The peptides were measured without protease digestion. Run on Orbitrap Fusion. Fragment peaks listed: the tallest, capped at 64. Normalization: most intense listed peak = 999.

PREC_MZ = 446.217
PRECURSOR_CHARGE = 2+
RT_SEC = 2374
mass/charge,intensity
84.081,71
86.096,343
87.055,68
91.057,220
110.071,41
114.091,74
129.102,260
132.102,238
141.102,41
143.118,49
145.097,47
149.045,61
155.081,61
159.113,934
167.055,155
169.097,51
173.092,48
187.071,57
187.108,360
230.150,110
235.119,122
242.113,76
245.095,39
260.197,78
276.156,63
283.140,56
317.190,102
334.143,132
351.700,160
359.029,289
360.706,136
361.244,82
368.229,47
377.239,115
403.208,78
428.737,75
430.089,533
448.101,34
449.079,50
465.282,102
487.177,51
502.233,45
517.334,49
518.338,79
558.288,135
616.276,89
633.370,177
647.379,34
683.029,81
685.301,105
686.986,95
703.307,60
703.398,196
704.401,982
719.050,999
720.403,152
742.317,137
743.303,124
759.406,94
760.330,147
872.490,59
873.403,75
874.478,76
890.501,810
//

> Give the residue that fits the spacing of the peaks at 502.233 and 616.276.
Between the peaks lies a gap of 114.043, matching asparagine (N), for which the residue mass is 114.043.

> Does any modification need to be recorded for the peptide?
Affirmative: oxidation on M3.

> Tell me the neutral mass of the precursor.
From (m/z − 1.00728) × 2 we get 890.419 Da.

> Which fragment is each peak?
159.11 is a2, 187.11 is b2, 86.10 is imm(L/I), 132.10 is y1, 760.33 is b8, 742.32 is b8-H2O, 558.29 is y6, 334.14 is b3, 743.30 is b8-NH3, 685.30 is b7-H2O, 616.28 is b6, 114.09 is y1-H2O, 87.06 is imm(N), 276.16 is y3, 703.31 is b7, 283.14 is internal PAN, 169.10 is b2-H2O, 502.23 is b5

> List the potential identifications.
SVM(ox)PANSGL, secure

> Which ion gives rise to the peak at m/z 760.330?
What appears at m/z 760.330 is b8, namely the first 8 residues (SVMPANSG), charge 1+.

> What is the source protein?
Zinc finger C3H1 domain-containing protein (ZFC3H1, O60293), residues 1865 to 1873.